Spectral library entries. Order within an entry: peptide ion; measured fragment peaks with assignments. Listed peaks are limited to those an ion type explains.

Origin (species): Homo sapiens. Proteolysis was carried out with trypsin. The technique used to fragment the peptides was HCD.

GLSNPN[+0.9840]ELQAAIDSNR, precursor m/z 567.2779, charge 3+
m/z 143.12 intensidad 413 "a2"
m/z 157.13 intensidad 108 "internal AI-CO"
m/z 158.09 intensidad 51 "y1-NH3"
m/z 171.11 intensidad 219 "b2"
m/z 175.12 intensidad 181 "y1"
m/z 184.07 intensidad 36 "internal SN-H2O"
m/z 185.13 intensidad 42 "internal AI"
m/z 201.12 intensidad 32 "internal LS"
m/z 202.08 intensidad 102 "internal SN"
m/z 213.09 intensidad 73 "internal PN[+0.9840]"
m/z 217.08 intensidad 49 "internal N[+0.9840]E-CO"
m/z 229.12 intensidad 34 "internal ID"
m/z 240.13 intensidad 61 "b3-H2O"
m/z 242.15 intensidad 93 "internal LQ"
m/z 245.08 intensidad 48 "internal N[+0.9840]E"
m/z 258.14 intensidad 90 "b3"
m/z 272.13 intensidad 57 "y2-NH3"
m/z 289.16 intensidad 50 "y2"
m/z 324.12 intensidad 43 "internal PN[+0.9840]E-H2O"
m/z 342.13 intensidad 250 "internal PN[+0.9840]E"
m/z 354.18 intensidad 81 "b4-H2O"
m/z 359.16 intensidad 94 "y3-NH3"
m/z 376.19 intensidad 944 "y3"
m/z 428.72 intensidad 48 "y8-H2O++"
m/z 455.21 intensidad 96 "internal PN[+0.9840]EL"
m/z 473.20 intensidad 55 "y4-H2O"
m/z 474.19 intensidad 79 "y4-NH3"
m/z 491.22 intensidad 1000 "y4"
m/z 583.27 intensidad 185 "internal PN[+0.9840]ELQ"
m/z 587.28 intensidad 34 "y5-NH3"
m/z 604.30 intensidad 687 "y5"
m/z 654.31 intensidad 79 "internal PN[+0.9840]ELQA"
m/z 664.82 intensidad 107 "y12++"
m/z 675.34 intensidad 454 "y6"
m/z 695.30 intensidad 56 "b7-H2O"
m/z 696.28 intensidad 102 "b7-NH3"
m/z 713.31 intensidad 126 "b7"
m/z 746.38 intensidad 519 "y7"
m/z 808.38 intensidad 33 "b8-H2O"
m/z 809.37 intensidad 52 "b8-NH3"
m/z 826.39 intensidad 54 "b8"
m/z 857.41 intensidad 67 "y8-NH3"
m/z 874.43 intensidad 70 "y8"
m/z 954.46 intensidad 61 "b9"
m/z 987.52 intensidad 53 "y9"
Reliability: firm

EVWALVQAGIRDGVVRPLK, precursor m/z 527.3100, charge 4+
m/z 101.07 intensidad 39 "imm(Q)"
m/z 102.06 intensidad 46 "a1"
m/z 129.10 intensidad 138 "y1-H2O"
m/z 130.09 intensidad 37 "y1-NH3"
m/z 147.11 intensidad 47 "y1"
m/z 159.09 intensidad 1000 "imm(W)"
m/z 201.12 intensidad 599 "a2"
m/z 211.11 intensidad 44 "b2-H2O"
m/z 229.12 intensidad 64 "b2"
m/z 357.25 intensidad 50 "y3"
m/z 397.18 intensidad 196 "b3-H2O"
m/z 605.37 intensidad 56 "y11++"
m/z 640.89 intensidad 517 "y12++"
m/z 695.92 intensidad 92 "y13-H2O++"
m/z 696.41 intensidad 293 "y13-NH3++"
m/z 704.92 intensidad 491 "y13++"
m/z 754.45 intensidad 282 "y14++"
m/z 754.96 intensidad 288 "y14++ isotope"
m/z 768.50 intensidad 53 "y7"
m/z 811.00 intensidad 165 "y15++"
m/z 811.50 intensidad 198 "y15++ isotope"
m/z 846.51 intensidad 158 "y16++"
Reliability: firm

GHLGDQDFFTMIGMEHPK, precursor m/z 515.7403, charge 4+
m/z 101.07 intensidad 29 "imm(Q)"
m/z 104.05 intensidad 112 "imm(M)"
m/z 110.07 intensidad 91 "imm(H)"
m/z 120.08 intensidad 1000 "imm(F)"
m/z 129.10 intensidad 135 "y1-H2O"
m/z 147.11 intensidad 36 "y1"
m/z 195.09 intensidad 163 "b2"
m/z 205.10 intensidad 123 "internal TM-CO"
m/z 221.13 intensidad 70 "internal FT-CO"
m/z 231.11 intensidad 47 "internal FT-H2O"
m/z 233.10 intensidad 105 "internal TM"
m/z 244.17 intensidad 119 "y2"
m/z 249.12 intensidad 62 "internal FT"
m/z 308.17 intensidad 90 "b3"
m/z 362.15 intensidad 82 "b7++"
m/z 365.19 intensidad 31 "b4"
m/z 381.22 intensidad 39 "y3"
m/z 406.21 intensidad 43 "y7++"
m/z 427.18 intensidad 33 "b8-NH3++"
m/z 455.17 intensidad 64 "internal GMEH"
m/z 462.21 intensidad 30 "b5-H2O"
m/z 480.22 intensidad 103 "b5"
m/z 500.22 intensidad 25 "b9-H2O++"
m/z 510.27 intensidad 32 "y4"
m/z 522.25 intensidad 40 "y9++"
m/z 595.79 intensidad 28 "y10++"
m/z 596.29 intensidad 30 "y10++ isotope"
m/z 608.28 intensidad 50 "b6"
m/z 641.31 intensidad 34 "y5"
m/z 698.33 intensidad 310 "y6"
m/z 706.28 intensidad 31 "b7-NH3"
m/z 723.30 intensidad 181 "b7"
m/z 811.41 intensidad 172 "y7"
m/z 870.38 intensidad 47 "b8"
m/z 942.45 intensidad 84 "y8"
m/z 1043.50 intensidad 42 "y9"
Reliability: firm